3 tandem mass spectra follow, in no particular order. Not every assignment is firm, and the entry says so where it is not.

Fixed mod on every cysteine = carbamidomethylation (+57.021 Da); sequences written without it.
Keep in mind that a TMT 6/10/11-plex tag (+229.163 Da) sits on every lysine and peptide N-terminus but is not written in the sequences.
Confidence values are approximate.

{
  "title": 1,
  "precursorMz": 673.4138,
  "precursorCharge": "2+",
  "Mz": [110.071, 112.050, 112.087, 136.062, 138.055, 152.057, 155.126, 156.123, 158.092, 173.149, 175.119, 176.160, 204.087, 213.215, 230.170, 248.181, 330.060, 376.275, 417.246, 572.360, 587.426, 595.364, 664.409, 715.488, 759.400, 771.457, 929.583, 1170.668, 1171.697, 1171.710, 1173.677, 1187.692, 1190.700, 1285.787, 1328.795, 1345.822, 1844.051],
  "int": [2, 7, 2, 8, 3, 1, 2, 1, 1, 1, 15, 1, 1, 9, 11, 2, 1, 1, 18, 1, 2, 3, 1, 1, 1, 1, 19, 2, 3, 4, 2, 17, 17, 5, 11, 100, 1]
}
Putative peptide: KQVDLER
Estimated confidence: leaning, 80%
Interpreted peaks: 1345.822 (precursor) | 929.583 (b4) | 417.246 (y3) | 175.119 (y1) | 230.170 (whole tag) | 1171.710 (b6) | 112.087 (immonium R-NH3) | 587.426 (b1) | 664.409 (precursor-H2O++) | 715.488 (b2) | 759.400 (y6) | 158.092 (y1-NH3)

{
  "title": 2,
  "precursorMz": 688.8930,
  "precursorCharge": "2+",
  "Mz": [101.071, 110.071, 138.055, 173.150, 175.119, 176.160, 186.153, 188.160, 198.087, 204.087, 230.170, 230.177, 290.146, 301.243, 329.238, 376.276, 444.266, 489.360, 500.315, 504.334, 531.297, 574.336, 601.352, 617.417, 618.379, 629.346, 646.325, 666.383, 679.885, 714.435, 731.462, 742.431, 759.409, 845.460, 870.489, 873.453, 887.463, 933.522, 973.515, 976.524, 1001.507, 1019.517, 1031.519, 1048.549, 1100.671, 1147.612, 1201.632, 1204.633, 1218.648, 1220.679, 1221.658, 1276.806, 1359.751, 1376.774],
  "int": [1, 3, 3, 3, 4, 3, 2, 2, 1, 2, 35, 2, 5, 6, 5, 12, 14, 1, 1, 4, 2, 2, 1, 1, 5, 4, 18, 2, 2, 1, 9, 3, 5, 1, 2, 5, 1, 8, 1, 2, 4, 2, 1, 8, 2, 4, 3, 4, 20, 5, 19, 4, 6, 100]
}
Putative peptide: VDSDLNQK
Estimated confidence: confident, 99%
Explained intensity: 68%
Protein's organism: Homo sapiens
Residues the ladder does not order: none
Interpreted peaks: 1376.774 (precursor) | 230.170 (whole tag) | 646.325 (b4) | 444.266 (b2) | 376.276 (y1) | 731.462 (y4) | 933.522 (y6) | 1048.549 (y7) | 301.243 (a1) | 759.409 (b5) | 329.238 (b1) | 618.379 (y3) | 873.453 (b6) | 1001.507 (b7) | 504.334 (y2) | 679.885 (precursor-H2O++) | 531.297 (b3) | 101.071 (immonium Q) | 714.435 (y4-NH3) | 845.460 (a6) | 1031.519 (y7-NH3) | 601.352 (y3-NH3) | 973.515 (a7)

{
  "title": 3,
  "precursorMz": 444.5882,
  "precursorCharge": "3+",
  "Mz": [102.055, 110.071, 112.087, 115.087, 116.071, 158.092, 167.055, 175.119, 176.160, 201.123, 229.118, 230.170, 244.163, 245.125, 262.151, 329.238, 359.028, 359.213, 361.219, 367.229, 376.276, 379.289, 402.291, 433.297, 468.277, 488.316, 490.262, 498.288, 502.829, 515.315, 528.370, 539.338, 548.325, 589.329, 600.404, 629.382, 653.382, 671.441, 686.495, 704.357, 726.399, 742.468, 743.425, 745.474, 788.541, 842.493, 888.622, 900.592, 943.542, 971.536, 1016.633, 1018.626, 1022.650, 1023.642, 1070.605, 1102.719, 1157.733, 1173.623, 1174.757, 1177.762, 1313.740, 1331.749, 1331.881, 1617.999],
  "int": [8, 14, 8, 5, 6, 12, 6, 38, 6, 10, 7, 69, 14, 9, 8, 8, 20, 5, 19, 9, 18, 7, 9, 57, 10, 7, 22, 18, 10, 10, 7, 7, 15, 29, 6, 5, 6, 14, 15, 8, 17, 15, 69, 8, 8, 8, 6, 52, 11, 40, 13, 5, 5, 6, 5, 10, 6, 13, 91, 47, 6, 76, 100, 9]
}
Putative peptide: RELDVEVSR
Estimated confidence: confident, 99%
Explained intensity: 41%
Protein's organism: Homo sapiens
Residues the ladder does not order: R1-E2
Interpreted peaks: 1331.749 (precursor) | 743.425 (b4) | 230.170 (whole tag) | 971.536 (b6) | 175.119 (y1) | 589.329 (y5) | 490.262 (y4) | 361.219 (y3) | 498.288 (b2-NH3) | 726.399 (b4-NH3) | 158.092 (y1-NH3) | 943.542 (a6) | 515.315 (b2) | 245.125 (y2-NH3) | 112.087 (immonium R-NH3) | 262.151 (y2) | 842.493 (b5) | 704.357 (y6) | 102.055 (immonium E) | 600.404 (a3) | 1070.605 (b7)

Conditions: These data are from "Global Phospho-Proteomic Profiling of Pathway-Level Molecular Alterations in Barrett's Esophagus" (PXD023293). Species of origin: Homo sapiens. Digestion was done with trypsin. These spectra were measured on Q Exactive HF-X. Processing: isotope clusters collapsed and converted to charge 1; other peaks left as measured.